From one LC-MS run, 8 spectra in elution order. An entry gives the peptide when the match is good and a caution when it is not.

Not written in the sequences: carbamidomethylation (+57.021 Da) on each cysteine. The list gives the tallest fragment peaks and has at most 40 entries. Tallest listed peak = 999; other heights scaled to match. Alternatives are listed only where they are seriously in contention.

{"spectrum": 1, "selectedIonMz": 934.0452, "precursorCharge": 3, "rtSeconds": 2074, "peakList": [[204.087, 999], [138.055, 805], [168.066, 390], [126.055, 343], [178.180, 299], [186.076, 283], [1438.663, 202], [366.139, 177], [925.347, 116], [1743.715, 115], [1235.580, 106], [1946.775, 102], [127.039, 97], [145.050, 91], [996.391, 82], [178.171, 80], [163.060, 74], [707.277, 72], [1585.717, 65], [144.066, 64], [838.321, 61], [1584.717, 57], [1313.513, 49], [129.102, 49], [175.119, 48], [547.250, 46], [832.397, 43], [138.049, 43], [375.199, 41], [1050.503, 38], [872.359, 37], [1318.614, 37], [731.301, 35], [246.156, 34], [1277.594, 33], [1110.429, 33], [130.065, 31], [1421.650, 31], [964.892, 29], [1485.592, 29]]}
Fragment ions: oxonium HexNAc fragment = 138.055, oxonium HexNAc fragment = 144.066, oxonium HexNAc-2H2O = 168.066, y(1) = 175.119, oxonium HexNAc-H2O = 186.076, oxonium HexNAc = 204.087, y(2) = 246.156, oxonium HexHexNAc = 366.139, y(3) = 375.199, y(5) = 547.250, y(6) = 707.277, b(7)-NH3 = 731.301, y(7) = 838.321, Y0(2+) = 872.359, y(8) = 925.347, y(9) = 996.391, y(10) = 1110.429, Y0 = 1743.715, Y1 = 1946.775
Top candidate: LTSCATNASMCGDEAR with an N-glycan of about 1054 Da, composition not settled, taking the precursor as the M+2 isotope peak (probable, 90%)

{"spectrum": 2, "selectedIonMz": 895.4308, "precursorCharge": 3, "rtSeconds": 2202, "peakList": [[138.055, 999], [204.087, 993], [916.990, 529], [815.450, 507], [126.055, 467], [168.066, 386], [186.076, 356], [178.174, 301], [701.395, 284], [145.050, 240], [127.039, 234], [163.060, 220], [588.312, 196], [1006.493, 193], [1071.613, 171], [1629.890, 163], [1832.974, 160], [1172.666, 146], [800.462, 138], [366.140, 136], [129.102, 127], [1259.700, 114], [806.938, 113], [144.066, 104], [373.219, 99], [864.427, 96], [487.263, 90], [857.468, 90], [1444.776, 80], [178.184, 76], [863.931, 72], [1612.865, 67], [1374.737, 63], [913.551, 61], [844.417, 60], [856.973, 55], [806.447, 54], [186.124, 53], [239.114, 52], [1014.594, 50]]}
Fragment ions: oxonium HexNAc fragment = 138.055, oxonium HexNAc fragment = 144.066, oxonium HexNAc-2H2O = 168.066, oxonium HexNAc-H2O = 186.076, b(2) = 186.124, oxonium HexNAc = 204.087, oxonium HexHexNAc = 366.140, y(3) = 373.219, y(4) = 487.263, y(5) = 588.312, y(6) = 701.395, y(7) = 800.462, Y0(2+) = 815.450, y(8) = 913.551, Y1(2+) = 916.990, y(9) = 1014.594, y(10) = 1071.613, y(11) = 1172.666, y(12) = 1259.700, y(14) = 1444.776, Y0 = 1629.890, Y1 = 1832.974
Top candidate: GKAN[+1054.3700]STGTLVITNPTR (probable, 90%)

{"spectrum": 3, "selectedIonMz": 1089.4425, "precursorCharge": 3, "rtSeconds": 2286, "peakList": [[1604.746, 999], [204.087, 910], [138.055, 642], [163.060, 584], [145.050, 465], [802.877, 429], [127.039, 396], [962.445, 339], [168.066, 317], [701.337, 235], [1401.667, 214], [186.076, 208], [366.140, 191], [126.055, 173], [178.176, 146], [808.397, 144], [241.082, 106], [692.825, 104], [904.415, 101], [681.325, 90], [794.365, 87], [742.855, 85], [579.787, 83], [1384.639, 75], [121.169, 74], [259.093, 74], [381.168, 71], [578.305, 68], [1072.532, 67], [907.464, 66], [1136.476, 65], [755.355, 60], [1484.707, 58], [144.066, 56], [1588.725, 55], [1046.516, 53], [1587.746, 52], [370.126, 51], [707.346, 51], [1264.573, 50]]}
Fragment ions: oxonium HexNAc fragment = 138.055, oxonium HexNAc fragment = 144.066, oxonium HexNAc-2H2O = 168.066, oxonium HexNAc-H2O = 186.076, oxonium HexNAc = 204.087, oxonium HexHexNAc = 366.140, b(3) = 381.168, y(4) = 578.305, y(9)(2+) = 579.787, Y0(2+) = 701.337, y(5) = 707.346, Y1(2+) = 802.877, y(6) = 808.397, Y2(2+) = 904.415, y(7) = 907.464, Y0 = 1401.667, Y1 = 1604.746
Top candidate: WGHN[+1864.6342]VTEFQQR (probable, 90%)

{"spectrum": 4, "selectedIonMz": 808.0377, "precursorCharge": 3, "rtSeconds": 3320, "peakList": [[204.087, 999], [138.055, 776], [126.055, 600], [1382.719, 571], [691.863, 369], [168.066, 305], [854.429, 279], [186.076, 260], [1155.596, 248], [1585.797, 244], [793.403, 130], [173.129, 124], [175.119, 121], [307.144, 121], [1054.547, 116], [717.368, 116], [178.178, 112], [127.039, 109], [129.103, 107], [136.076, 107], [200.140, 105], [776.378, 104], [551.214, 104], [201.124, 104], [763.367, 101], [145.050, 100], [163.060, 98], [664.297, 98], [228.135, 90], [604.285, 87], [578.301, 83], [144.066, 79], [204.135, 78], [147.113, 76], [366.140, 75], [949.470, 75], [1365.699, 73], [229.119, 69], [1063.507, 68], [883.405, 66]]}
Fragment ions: oxonium HexNAc fragment = 138.055, oxonium HexNAc fragment = 144.066, oxonium HexNAc-2H2O = 168.066, int SI-CO = 173.129, y(1) = 175.119, oxonium HexNAc-H2O = 186.076, a(2) = 200.140, int SI = 201.124, oxonium HexNAc = 204.087, b(2) = 228.135, oxonium HexHexNAc = 366.140, y(9)(2+) = 578.301, y(4) = 604.285, Y0(2+) = 691.863, y(5) = 717.368, Y1(2+) = 793.403, y(6) = 854.429, y(8) = 1054.547, y(9) = 1155.596, Y0 = 1382.719, Y1 = 1585.797
Top candidate: NITSIHIENWR, glycosylated (about 1038 Da of glycan, composition uncertain), taking the precursor as the M+1 isotope peak (probable, 90%)

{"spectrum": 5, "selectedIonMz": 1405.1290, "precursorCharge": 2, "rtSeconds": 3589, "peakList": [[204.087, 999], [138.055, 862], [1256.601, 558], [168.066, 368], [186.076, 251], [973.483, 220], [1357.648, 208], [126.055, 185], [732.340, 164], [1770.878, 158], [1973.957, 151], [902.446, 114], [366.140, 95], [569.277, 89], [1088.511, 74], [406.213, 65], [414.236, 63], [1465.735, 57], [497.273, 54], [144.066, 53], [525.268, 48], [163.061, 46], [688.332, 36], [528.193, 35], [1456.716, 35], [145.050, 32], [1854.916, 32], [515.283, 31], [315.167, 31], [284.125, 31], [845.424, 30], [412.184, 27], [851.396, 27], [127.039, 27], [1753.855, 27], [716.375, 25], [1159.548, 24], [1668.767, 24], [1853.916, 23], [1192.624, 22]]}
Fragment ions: oxonium HexNAc fragment = 138.055, oxonium HexNAc fragment = 144.066, oxonium HexNAc-2H2O = 168.066, oxonium HexNAc-H2O = 186.076, oxonium HexNAc = 204.087, int PAD = 284.125, b(3) = 315.167, oxonium HexHexNAc = 366.140, y(3) = 406.213, int PADAG = 412.184, b(4) = 414.236, b(5)-H2O = 497.273, b(5) = 515.283, int PADAGI = 525.268, oxonium Hex2HexNAc = 528.193, y(4) = 569.277, y(5) = 732.340, y(6) = 845.424, y(7) = 902.446, y(8) = 973.483, y(9) = 1088.511, y(10) = 1159.548, y(11) = 1256.601, y(12) = 1357.648, y(13) = 1456.716, Y0 = 1770.878, Y1 = 1973.957
Top candidate: ISNVTPADAGIYYCVK carrying about 1038 Da of N-glycan of unsettled composition (probable, 90%)

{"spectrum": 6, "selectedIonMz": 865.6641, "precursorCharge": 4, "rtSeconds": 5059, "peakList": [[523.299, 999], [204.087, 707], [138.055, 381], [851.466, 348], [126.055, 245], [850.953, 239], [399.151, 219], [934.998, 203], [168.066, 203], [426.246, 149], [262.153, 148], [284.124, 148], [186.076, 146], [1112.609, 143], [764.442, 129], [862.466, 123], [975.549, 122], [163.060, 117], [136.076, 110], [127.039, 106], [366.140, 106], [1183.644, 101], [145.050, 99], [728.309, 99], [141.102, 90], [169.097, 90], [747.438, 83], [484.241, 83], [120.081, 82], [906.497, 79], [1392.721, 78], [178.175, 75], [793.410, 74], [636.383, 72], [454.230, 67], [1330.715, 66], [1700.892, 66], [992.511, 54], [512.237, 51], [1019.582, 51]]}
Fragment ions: -
Top candidate: no peptide assigned

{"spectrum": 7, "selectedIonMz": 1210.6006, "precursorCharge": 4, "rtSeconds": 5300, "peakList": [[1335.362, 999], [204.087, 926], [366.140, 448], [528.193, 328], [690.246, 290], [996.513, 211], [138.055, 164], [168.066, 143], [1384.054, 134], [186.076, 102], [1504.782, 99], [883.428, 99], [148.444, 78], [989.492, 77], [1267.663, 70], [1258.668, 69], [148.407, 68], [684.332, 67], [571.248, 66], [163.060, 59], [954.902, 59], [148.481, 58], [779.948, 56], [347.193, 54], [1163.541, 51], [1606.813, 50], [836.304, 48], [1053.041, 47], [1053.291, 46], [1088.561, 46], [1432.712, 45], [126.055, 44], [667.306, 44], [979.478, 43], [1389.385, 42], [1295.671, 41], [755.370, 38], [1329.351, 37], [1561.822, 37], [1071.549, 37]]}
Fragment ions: -
Top candidate: not identified

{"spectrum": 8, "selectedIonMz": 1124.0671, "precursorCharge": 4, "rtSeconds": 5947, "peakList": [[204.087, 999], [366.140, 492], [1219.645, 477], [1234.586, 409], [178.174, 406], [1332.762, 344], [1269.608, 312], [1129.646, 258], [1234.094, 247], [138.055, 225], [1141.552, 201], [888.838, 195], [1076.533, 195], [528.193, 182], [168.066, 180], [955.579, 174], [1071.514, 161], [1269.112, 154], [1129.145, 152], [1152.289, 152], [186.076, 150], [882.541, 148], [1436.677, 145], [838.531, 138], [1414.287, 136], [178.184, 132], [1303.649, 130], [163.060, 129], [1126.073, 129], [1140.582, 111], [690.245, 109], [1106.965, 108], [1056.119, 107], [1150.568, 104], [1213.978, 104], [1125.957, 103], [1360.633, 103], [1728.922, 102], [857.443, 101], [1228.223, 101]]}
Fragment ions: -
Top candidate: not identified

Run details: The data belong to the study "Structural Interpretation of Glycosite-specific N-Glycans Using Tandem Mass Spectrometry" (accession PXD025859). Enzyme used for proteolysis: trypsin. Setup: Orbitrap Fusion Lumos, HCD.